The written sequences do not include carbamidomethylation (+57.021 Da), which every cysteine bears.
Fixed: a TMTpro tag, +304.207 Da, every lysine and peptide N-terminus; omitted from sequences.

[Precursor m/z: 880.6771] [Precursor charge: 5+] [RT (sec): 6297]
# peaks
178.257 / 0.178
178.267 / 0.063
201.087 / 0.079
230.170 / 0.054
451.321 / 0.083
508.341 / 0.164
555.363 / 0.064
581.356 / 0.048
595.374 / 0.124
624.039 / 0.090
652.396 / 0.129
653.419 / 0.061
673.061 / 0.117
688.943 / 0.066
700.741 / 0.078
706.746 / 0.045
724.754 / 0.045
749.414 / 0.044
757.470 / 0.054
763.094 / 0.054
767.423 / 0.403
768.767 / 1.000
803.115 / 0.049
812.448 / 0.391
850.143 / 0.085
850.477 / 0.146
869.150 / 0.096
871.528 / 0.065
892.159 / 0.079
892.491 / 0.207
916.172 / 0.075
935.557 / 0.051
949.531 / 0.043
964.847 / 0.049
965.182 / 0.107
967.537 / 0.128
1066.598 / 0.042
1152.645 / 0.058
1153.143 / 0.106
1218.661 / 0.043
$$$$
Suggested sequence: TIGTKPVAHIDQFTADMLGSAELAEEVSLNGSGK (confident)
Monoisotopic mass: 4398.3563 Da
Precursor mass error: -1.6 ppm
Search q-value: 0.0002
Protein: T-complex protein 1 subunit delta (Cct4, P80315)
Residues: 339-372
Organism: Mus musculus
Observed mass: 4398.349 Da
Order taken from the database: T1-K5, P6-V7, I10-D11, A15-D16, S20-E22, L23-N30
Fragment assignments: internal AE at 201.09 | y1 at 451.32 | y2 at 508.34 | b5^2 at 555.36 | b11^3 at 581.36 | y3 at 595.37 | b12^3 at 624.04 | y4 at 652.40 | b7^2 at 653.42 | b13^3 at 673.06 | b8^2 at 688.94 | b14^3 at 706.75 | y5-17 at 749.41 | b9^2 at 757.47 | b16^3 at 768.77 | b17^3 at 812.45 | b18^3 at 850.14 | b18^3+i at 850.48 | b19^3 at 869.15 | b11^2 at 871.53 | b12^2 at 935.56 | y7-17 at 949.53 | b22^3 at 964.85 | b22^3+i at 965.18 | b16^2 at 1152.65 | b16^2+i at 1153.14

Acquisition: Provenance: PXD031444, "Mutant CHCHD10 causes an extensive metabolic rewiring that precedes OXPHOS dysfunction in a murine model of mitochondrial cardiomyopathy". Material from Mus musculus was analysed. Experimental condition: material: heart. Peptides were produced with trypsin as the protease. For these measurements the instrument was Orbitrap Fusion Lumos and fragmentation was done by HCD.